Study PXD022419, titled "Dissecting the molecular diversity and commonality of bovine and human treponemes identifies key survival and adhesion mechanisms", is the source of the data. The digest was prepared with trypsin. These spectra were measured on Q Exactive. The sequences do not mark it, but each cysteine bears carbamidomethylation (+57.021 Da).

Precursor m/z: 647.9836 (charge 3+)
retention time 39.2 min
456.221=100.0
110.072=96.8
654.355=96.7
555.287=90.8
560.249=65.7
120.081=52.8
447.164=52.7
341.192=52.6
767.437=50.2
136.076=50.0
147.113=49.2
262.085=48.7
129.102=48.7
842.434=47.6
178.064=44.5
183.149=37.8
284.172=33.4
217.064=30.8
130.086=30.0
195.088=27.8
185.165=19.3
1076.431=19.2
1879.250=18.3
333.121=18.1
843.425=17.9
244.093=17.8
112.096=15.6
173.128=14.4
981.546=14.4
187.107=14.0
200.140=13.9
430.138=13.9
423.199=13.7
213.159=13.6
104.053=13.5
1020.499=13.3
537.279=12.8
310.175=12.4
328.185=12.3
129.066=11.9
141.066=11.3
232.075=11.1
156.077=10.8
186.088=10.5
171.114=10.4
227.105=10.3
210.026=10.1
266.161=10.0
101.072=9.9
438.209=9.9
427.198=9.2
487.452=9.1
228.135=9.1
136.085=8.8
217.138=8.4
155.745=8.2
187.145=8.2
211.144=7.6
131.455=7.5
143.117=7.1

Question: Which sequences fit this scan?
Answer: {"M(ox)NANIGTDGADVLVVN(deam)GHK": 0.99}

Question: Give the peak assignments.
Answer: GA-CO internal 101.072; immonium M 104.053; immonium H 110.072; GA internal 129.066; y1-H2O 129.102; y1-NH3 130.086; IG-CO internal 143.117; y1 147.113; IG internal 171.114; VL-CO internal 185.165; NA internal 186.088; GH internal 195.088; NI-CO internal 200.140; VL internal 213.159; NI internal 228.135; DGA internal 244.093; b2 262.085; y2-H2O 266.161; y2 284.172; DVL internal 328.185; b3 333.121; y3 341.192; b4-NH3 430.138; y4-H2O 438.209; b4 447.164; y4 456.221; y16 3+ 537.279; y5 555.287; b5 560.249; y6 654.355; y7 767.437; b11 1076.431